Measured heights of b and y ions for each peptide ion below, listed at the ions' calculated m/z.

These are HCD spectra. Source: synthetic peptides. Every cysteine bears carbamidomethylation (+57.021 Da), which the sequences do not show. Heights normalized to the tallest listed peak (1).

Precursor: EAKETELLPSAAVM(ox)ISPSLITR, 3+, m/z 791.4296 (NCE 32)
175.119/0.067 [y1]  201.087/0.007 [b2]  276.167/0.062 [y2]  329.182/0.036 [b3]  343.713/0.057 [y6++]  387.229/0.008 [y7++]  389.251/0.049 [y3]  401.203/0.011 [b7++]
457.745/0.034 [b8++]  458.225/0.048 [b4]  502.335/0.032 [y4]  506.271/0.021 [b9++]  517.289/0.026 [y9++]  549.787/0.024 [b10++]  559.272/0.032 [b5]  566.823/0.010 [y10++]
585.306/0.030 [b11++]  589.367/0.055 [y5]  620.825/0.058 [b12++]  686.420/0.747 [y6]  688.315/0.062 [b6]  729.903/0.082 [y14++]  743.877/0.008 [b14++]  773.452/1.000 [y7]
786.445/0.024 [y15++]  801.399/0.150 [b7]  886.536/0.653 [y8]  914.483/0.409 [b8]  1011.536/0.010 [b9]  1033.571/0.362 [y9]  1098.568/0.015 [b10]  1099.585/0.014 [b21++]
1132.639/0.109 [y10]  1169.605/0.032 [b11]  1203.677/0.059 [y11]  1240.642/0.100 [b12]  1274.714/0.014 [y12]  1339.710/0.025 [b13]  1361.746/0.020 [y13]  1458.798/0.026 [y14]

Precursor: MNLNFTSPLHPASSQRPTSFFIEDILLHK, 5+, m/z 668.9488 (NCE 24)
147.113/0.055 [y1]  246.091/1.000 [b2]  284.172/0.055 [y2]  312.216/0.044 [y5++]  359.175/0.283 [b3]  369.729/0.048 [y6++]  397.256/0.049 [y3]  434.250/0.093 [y7++]
473.218/0.102 [b4]  490.792/0.058 [y8++]  510.340/0.105 [y4]  578.284/0.062 [b10++]  620.286/0.097 [b5]  623.424/0.034 [y5]  644.351/0.028 [y16+++]  662.329/0.376 [b12++]
673.362/0.027 [y17+++]  681.377/0.886 [y11++]  729.392/0.322 [y19+++]  738.451/0.096 [y6]  738.697/0.058 [b20+++]  780.427/0.139 [y13++]  787.720/0.097 [b21+++]  845.124/0.179 [y22+++]
867.493/0.179 [y7]  874.134/0.199 [y23+++]  907.817/0.273 [y24+++]  956.840/0.128 [y25+++]  994.854/0.093 [y26+++]

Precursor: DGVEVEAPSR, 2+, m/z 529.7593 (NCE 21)
173.056/0.033 [b2]  175.119/0.012 [y1]  262.151/0.012 [y2]  272.124/0.385 [b3]  329.680/0.011 [y6++]  359.204/0.350 [y3]  394.201/0.080 [y7++]  401.167/0.434 [b4]
430.241/0.420 [y4]  443.735/0.137 [y8++]  472.246/0.113 [y9++]  500.235/0.408 [b5]  559.283/1.000 [y5]  629.278/0.170 [b6]  658.352/0.648 [y6]  700.315/0.143 [b7]
787.394/0.812 [y7]  797.368/0.009 [b8]  886.463/0.019 [y8]  943.484/0.009 [y9]

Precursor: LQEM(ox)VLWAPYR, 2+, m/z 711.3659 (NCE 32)
175.119/0.125 [y1]  242.150/0.484 [b2]  338.182/0.027 [y2]  371.193/0.187 [b3]  435.235/0.621 [y3]  506.272/0.809 [y4]  518.228/0.116 [b4]  617.296/0.107 [b5]
692.352/1.000 [y5]  730.380/0.035 [b6]  805.436/0.814 [y6]  904.504/0.402 [y7]  916.460/0.012 [b7]  1051.539/0.151 [y8]  1180.582/0.378 [y9]  1308.641/0.005 [y10]

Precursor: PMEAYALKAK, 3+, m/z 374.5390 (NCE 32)
147.113/0.351 [y1]  173.626/0.018 [y3++]  218.150/0.846 [y2]  229.101/0.645 [b2]  230.168/0.069 [y4++]  265.687/0.066 [y5++]  346.245/0.734 [y3]  347.218/0.037 [y6++]
358.143/0.964 [b3]  429.180/1.000 [b4]  459.329/0.591 [y4]  530.366/0.633 [y5]  592.244/0.141 [b5]  663.281/0.036 [b6]  693.429/0.231 [y6]  764.466/0.232 [y7]
893.509/0.119 [y8]

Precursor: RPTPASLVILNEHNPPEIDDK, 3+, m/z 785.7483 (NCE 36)
147.113/0.215 [y1]  254.161/0.030 [b2]  262.140/0.428 [y2]  355.209/0.017 [b3]  362.211/0.036 [b7++]  377.167/0.159 [y3]  407.203/0.017 [y7++]  411.745/0.145 [b8++]
468.287/0.088 [b9++]  490.251/0.102 [y4]  523.299/0.040 [b5]  524.829/0.021 [b10++]  532.754/0.029 [y9++]  581.851/0.017 [b11++]  610.331/0.166 [b6]  619.293/0.036 [y5]
646.372/0.030 [b12++]  714.902/0.130 [b13++]  716.346/0.215 [y6]  723.415/0.406 [b7]  771.923/0.242 [b14++]  813.399/1.000 [y7]  820.449/0.036 [b15++]  822.483/0.565 [b8]
927.442/0.135 [y8]  933.497/0.025 [b17++]  935.567/0.365 [b9]  1048.651/0.160 [b10]  1064.501/0.056 [y9]  1162.694/0.150 [b11]  1291.737/0.328 [b12]  1307.586/0.053 [y11]
1420.670/0.027 [y12]  1428.796/0.037 [b13]  1542.839/0.104 [b14]

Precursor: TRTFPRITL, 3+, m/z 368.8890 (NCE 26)
132.102/0.344 [y1]  233.150/0.076 [y2]  258.156/0.127 [b2]  300.197/0.079 [y5++]  359.204/0.305 [b3]  380.217/0.725 [b6++]  436.759/0.221 [b7++]  487.283/1.000 [b8++]
502.335/0.109 [y4]  506.272/0.183 [b4]  599.388/0.701 [y5]

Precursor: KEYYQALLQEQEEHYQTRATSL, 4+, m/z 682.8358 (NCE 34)
110.071/0.290 [H immonium]  132.102/0.174 [y1]  219.134/0.141 [y2]  258.145/0.110 [b2]  292.639/0.019 [b4++]  320.182/0.020 [y3]  356.669/0.374 [b5++]  392.187/0.196 [b6++]
421.208/0.183 [b3]  448.729/0.040 [b7++]  538.778/0.211 [y9++]  547.320/0.109 [y5]  584.271/0.285 [b4]  603.299/0.144 [y10++]  648.367/0.236 [y6]  667.820/0.107 [y11++]
694.325/0.030 [b16+++]  712.330/0.355 [b5]  731.850/0.166 [y12++]  776.426/0.340 [y7]  783.367/1.000 [b6]  796.371/0.420 [y13++]  860.400/0.352 [y14++]  896.451/0.509 [b7]
916.942/0.366 [y15++]  939.489/0.387 [y8]  973.484/0.085 [y16++]  1009.535/0.124 [b8]  1076.548/0.222 [y9]  1205.591/0.121 [y10]  1334.634/0.065 [y11]

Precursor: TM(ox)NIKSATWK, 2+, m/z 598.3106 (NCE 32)
147.113/0.789 [y1]  249.090/0.769 [b2]  333.192/0.474 [y2]  363.133/0.567 [b3]  417.248/0.025 [y7++]  432.218/0.029 [b8++]  434.240/0.184 [y3]  474.269/0.287 [y8++]
476.217/0.333 [b4]  505.277/0.111 [y4]  547.787/0.301 [y9++]  592.309/0.577 [y5]  604.312/0.029 [b5]  691.344/0.041 [b6]  720.404/1.000 [y6]  762.381/0.091 [b7]
833.488/0.303 [y7]  863.429/0.243 [b8]  947.531/0.831 [y8]  1049.508/0.079 [b9]

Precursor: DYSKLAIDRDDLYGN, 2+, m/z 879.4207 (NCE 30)
133.061/0.111 [y1]  190.082/0.088 [y2]  279.098/0.334 [b2]  353.146/0.214 [y3]  366.130/0.120 [b3]  494.225/0.178 [b4]  589.296/0.406 [b10++]  607.309/0.381 [b5]
646.810/0.411 [b11++]  678.346/0.246 [b6]  696.859/0.106 [y12++]  703.352/0.174 [b12++]  740.376/0.184 [y13++]  784.883/0.210 [b13++]  791.430/0.067 [b7]  813.394/0.152 [b14++]
821.907/0.136 [y14++]  852.385/0.172 [y7]  967.412/0.347 [y8]  1080.496/0.440 [y9]  1151.533/1.000 [y10]  1264.617/0.739 [y11]  1292.612/0.264 [b11]  1392.712/0.120 [y12]
1405.696/0.166 [b12]  1479.744/0.063 [y13]